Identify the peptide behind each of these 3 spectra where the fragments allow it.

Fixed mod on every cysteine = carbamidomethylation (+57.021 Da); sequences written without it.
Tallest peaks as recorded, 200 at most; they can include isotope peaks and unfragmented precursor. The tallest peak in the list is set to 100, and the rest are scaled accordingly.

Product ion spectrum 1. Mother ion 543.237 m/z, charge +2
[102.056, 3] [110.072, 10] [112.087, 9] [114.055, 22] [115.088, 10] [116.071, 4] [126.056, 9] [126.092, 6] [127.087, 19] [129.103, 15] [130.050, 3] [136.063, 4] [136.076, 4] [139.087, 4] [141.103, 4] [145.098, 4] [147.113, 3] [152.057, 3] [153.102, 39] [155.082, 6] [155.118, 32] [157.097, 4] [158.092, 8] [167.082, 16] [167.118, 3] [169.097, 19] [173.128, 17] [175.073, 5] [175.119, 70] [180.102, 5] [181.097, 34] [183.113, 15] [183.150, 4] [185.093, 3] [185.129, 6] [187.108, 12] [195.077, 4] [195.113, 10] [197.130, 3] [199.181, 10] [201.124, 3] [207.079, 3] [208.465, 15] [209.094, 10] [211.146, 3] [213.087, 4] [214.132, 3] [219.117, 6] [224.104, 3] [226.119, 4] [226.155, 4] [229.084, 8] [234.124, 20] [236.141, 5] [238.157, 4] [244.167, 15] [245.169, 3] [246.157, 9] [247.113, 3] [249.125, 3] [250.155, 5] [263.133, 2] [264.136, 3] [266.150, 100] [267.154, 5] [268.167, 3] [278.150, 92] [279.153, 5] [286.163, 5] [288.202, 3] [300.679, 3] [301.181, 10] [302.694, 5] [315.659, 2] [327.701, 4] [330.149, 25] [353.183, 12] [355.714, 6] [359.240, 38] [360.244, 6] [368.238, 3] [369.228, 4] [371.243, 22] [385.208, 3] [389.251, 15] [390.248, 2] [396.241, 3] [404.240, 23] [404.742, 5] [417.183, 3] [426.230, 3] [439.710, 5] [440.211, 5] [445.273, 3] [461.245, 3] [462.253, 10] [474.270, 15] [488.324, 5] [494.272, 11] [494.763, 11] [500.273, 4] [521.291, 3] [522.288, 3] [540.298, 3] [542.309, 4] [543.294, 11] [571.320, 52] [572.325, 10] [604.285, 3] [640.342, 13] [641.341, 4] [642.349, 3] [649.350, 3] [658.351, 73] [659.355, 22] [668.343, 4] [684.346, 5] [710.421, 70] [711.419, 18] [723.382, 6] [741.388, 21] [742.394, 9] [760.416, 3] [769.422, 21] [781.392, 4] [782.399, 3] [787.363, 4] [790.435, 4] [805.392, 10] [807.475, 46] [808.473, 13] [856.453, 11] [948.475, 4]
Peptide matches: {"S(+79.97)LM(+15.99)SPDIAR": "confident"}
Elemental formula: C41H73N12O18PS | Calculated monoisotopic mass: 1084.4624 Da | Intensity explained: 27% | Protein: Mitochondrial ribosomal protein subunit S4 (NCU10311, A7UXE7) | Precursor neutral mass: 1084.459 Da | Order taken from the database: S1-L2
Matched peaks: 112.087 R-NH3 immonium; 158.092 y1-NH3; 175.119 y1; 183.113 b2-H3PO4; 246.157 y2; 286.163 y5++; 330.149 b3-H3PO4; 359.240 y3; 360.244 y3 M+1; 417.183 b4-H3PO4; 474.270 y4; 571.320 y5; 572.325 y5 M+1; 640.342 y6-H2O; 641.341 y6-H2O M+1; 642.349 y6-H2O M+2; 658.351 y6; 659.355 y6 M+1; 741.388 y7-CH4SO; 742.394 y7-CH4SO M+1; 805.392 y7

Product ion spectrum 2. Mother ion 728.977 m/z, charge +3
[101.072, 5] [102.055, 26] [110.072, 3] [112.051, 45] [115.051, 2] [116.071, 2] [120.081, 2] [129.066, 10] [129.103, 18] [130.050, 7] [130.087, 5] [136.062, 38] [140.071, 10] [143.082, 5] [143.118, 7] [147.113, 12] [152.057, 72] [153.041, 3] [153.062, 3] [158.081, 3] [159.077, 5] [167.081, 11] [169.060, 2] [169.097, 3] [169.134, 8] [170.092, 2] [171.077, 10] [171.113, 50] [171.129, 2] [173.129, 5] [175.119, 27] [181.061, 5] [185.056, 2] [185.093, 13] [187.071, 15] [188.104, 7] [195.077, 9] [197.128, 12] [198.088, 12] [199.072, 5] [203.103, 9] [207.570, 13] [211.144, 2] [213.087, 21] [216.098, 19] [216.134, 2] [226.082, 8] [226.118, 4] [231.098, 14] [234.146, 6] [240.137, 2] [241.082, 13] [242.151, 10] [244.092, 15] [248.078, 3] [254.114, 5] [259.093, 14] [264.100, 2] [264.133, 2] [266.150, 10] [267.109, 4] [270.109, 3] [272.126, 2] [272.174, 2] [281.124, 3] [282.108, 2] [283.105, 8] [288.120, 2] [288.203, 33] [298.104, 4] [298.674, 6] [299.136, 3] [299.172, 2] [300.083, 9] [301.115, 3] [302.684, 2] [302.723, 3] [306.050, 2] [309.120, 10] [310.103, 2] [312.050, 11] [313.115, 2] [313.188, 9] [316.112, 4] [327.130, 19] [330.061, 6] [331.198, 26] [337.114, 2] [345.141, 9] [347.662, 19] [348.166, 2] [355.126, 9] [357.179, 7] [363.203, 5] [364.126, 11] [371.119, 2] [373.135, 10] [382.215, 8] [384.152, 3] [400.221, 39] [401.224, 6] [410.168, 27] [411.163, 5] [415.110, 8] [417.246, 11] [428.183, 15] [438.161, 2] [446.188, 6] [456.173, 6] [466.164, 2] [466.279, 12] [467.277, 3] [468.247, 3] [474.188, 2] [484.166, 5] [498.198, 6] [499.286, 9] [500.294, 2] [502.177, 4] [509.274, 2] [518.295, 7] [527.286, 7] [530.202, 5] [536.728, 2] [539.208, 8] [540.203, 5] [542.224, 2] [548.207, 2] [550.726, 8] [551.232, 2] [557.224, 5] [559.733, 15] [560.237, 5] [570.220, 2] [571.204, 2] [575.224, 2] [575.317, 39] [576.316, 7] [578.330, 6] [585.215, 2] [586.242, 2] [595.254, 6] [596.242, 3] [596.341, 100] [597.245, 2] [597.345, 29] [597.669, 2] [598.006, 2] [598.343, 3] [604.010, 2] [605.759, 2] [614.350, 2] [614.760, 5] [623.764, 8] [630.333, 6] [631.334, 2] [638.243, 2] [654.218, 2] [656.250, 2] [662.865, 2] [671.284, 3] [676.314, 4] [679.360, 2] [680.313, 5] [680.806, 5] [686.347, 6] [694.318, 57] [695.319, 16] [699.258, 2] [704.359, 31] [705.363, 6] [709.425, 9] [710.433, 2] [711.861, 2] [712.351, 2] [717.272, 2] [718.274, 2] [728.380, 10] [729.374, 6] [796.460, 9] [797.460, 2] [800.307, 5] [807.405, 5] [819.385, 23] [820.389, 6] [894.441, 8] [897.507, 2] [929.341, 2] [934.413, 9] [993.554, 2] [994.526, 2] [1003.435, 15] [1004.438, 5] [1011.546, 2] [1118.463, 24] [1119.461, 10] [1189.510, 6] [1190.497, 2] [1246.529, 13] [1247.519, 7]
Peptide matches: {"ETNTEGGEEENTSIPVS(+79.97)PSK": "confident"}
Elemental formula: C85H138N23O42P | Calculated monoisotopic mass: 2183.9107 Da | Intensity explained: 35% | Protein: DUF4045 domain-containing protein (NCU00219, Q7RXK8) | Precursor neutral mass: 2183.909 Da | Order taken from the database: E1-T2, G6-T12
Matched peaks: 102.055 a1; 129.103 y1-H2O; 130.087 y1-NH3; 147.113 y1; 203.103 a2; 213.087 b2-H2O; 216.134 y2-H2O; 226.082 int EGG-H2O; 231.098 b2; 234.146 y2; 244.092 int EGG; 270.109 int TEG-H2O; 288.120 int TEG; 298.104 int GEE-H2O; 298.674 y6-H3PO4++; 299.136 y5++; 313.188 y3-H2O; 316.112 int GEE; 327.130 b3-H2O; 331.198 y3; 345.141 b3; 347.662 y6++; 348.166 y6++ M+1; 355.126 int EEN-H2O; 364.126 int PVS(+79.97); 373.135 int EEN; 400.221 y4-H3PO4; 401.224 y4-H3PO4 M+1; 428.183 b4-H2O; 446.188 b4; 498.198 y4; 499.286 y5-H3PO4; 500.294 y5-H3PO4 M+1; 502.177 int EEEN; 557.224 b5-H2O; 575.224 b5; 596.341 y6-H3PO4; 597.345 y6-H3PO4 M+1; 598.343 y6-H3PO4 M+2; 676.314 y6-H2O; 694.318 y6; 695.319 y6 M+1; 709.425 y7-H3PO4; 710.433 y7-H3PO4 M+1; 796.460 y8-H3PO4; 797.460 y8-H3PO4 M+1; 800.307 b8-H2O; 807.405 y7; 894.441 y8; 897.507 y9-H3PO4; 929.341 b9-H2O; 1011.546 y10-H3PO4

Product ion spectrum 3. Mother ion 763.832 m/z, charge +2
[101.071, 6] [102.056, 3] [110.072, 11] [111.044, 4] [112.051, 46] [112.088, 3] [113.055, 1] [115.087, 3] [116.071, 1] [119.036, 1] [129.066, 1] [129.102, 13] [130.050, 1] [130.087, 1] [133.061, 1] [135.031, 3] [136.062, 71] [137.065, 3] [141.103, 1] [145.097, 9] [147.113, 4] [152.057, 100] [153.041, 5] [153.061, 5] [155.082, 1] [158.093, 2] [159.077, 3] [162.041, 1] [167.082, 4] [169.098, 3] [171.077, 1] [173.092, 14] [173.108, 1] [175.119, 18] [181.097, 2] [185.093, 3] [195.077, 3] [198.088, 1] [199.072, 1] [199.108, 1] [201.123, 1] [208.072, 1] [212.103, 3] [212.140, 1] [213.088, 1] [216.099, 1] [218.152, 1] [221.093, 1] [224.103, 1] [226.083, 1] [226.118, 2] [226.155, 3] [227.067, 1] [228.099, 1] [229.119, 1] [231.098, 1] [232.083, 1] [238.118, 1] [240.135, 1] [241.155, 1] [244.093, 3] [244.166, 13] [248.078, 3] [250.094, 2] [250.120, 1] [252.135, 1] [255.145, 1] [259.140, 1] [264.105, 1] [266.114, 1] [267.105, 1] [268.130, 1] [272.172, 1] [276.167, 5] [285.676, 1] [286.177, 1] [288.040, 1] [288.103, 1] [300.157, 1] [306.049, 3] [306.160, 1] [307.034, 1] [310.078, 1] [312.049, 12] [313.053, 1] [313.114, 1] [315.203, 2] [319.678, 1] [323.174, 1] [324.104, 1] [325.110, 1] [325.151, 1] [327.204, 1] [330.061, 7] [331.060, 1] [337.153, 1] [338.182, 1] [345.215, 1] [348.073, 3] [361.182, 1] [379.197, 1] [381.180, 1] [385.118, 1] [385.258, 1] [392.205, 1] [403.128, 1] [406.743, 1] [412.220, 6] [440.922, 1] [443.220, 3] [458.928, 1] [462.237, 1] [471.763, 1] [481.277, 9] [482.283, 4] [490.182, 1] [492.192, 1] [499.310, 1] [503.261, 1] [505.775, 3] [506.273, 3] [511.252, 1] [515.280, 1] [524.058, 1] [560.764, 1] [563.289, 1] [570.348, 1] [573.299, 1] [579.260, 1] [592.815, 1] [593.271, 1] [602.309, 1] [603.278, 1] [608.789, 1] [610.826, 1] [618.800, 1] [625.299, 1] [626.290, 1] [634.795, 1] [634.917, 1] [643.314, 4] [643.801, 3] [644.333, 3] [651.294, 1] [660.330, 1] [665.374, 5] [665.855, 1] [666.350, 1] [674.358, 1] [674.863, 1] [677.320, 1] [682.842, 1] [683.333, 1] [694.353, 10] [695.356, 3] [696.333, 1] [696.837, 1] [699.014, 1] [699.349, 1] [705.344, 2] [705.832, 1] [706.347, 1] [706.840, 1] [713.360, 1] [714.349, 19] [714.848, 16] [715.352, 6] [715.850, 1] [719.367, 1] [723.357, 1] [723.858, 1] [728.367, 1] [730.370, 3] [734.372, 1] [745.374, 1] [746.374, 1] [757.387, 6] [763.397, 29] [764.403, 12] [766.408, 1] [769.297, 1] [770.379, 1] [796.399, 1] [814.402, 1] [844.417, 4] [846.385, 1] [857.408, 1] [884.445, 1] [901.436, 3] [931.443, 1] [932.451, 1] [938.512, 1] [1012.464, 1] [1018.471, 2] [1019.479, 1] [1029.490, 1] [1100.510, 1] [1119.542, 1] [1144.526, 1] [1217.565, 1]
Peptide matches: {"KTGPAS(+79.97)PSGSDM(+15.99)APK": "possible", "KTGPASPSGS(+79.97)DM(+15.99)APK": "unlikely", "KT(+79.97)GPASPSGSDM(+15.99)APK": "unlikely", "KTGPASPS(+79.97)GSDM(+15.99)APK": "unlikely"}
Localization is not certain.
Precursor neutral mass: 1525.649 Da
Matched peaks for the first candidate: 129.102 y1-H2O; 130.087 y1-NH3; 147.113 y1; 212.140 b2-H2O; 226.155 y2-H2O; 244.166 y2; 315.203 y3; 462.237 y4; 593.271 b13-H3PO4++

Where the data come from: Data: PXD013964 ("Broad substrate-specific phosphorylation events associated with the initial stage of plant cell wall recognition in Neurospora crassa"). Sample: Neurospora crassa. The study asks how Neurospora crassa changes protein phosphorylation in the first minutes after sensing plant cell wall-related sugars. Sucrose-grown wild-type mycelium was starved briefly, then shifted for 2 min to D-galacturonic acid plus L-rhamnose, D-glucose, D-xylose, cellobiose or glucomannodextrins, or kept for 1 h without carbon, with 4 biological replicates. Global proteome and IMAC-enriched phosphoproteome were measured label-free. Protease for the digest: trypsin. What were the spectra measured on? Q Exactive.